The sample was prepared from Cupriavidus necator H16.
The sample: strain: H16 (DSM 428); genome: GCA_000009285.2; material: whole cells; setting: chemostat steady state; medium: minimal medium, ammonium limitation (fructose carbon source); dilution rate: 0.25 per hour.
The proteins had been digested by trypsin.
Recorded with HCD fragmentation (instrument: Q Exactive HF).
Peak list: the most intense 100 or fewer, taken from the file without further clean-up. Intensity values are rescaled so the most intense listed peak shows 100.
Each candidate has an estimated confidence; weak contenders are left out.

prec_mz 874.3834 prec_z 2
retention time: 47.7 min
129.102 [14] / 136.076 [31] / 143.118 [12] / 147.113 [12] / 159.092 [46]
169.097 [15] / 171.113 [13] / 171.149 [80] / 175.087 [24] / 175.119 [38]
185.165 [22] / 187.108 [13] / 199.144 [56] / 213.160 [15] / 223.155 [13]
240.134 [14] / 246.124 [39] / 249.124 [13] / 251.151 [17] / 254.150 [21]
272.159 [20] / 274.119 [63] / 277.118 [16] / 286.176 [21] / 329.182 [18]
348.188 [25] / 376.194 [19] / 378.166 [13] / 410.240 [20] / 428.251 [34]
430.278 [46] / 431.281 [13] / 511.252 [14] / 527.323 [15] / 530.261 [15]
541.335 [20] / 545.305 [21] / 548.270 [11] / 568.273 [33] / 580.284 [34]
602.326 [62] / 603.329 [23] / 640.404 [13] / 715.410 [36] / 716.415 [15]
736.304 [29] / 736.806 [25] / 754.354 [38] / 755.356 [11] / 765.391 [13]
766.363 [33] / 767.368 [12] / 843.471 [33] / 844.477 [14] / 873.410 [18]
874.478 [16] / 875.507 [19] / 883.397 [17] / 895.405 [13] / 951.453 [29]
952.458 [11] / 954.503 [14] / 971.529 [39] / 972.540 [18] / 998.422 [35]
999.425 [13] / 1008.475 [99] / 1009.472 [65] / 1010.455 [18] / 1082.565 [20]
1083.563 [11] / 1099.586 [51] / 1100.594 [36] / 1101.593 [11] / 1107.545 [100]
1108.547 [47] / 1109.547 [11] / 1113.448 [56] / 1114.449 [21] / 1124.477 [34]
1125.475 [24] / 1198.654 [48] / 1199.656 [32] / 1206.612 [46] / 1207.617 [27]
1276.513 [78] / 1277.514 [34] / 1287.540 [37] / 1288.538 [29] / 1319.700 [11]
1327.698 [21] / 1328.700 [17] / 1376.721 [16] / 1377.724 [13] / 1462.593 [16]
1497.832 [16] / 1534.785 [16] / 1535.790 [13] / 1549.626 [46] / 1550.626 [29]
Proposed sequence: VVSWYDN(deam)EWGYSNK
P(correct): 99%
Runners-up: none found
Mods: deamidation on N7 | Monoisotopic mass: 1746.7526 Da | Error: -0.2 ppm | Share of listed intensity explained: 27% | Backbone bonds with an ion: 11 of 13 | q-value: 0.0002 | From protein: Glyceraldehyde-3-phosphate dehydrogenase (gapA, Q0K700) | Protein positions: 309-322 | Order taken from the database: S12-N13
Peak identities: a2 (171.149), y10 (1276.513), b2 (199.144), y9 (1113.448), imm(W) (159.092), y12 (1549.626), y6 (754.354), y8 (998.422), y10 13C (1277.514), y5 (568.273), imm(Y) (136.076), y12 13C (1550.626), y3 (348.188), b3 (286.176), y9 13C (1114.449), y7 (883.397), y11 (1462.593), y1-H2O (129.102), y4 (511.252), y8 13C (999.425), y1 (147.113), y6 13C (755.356)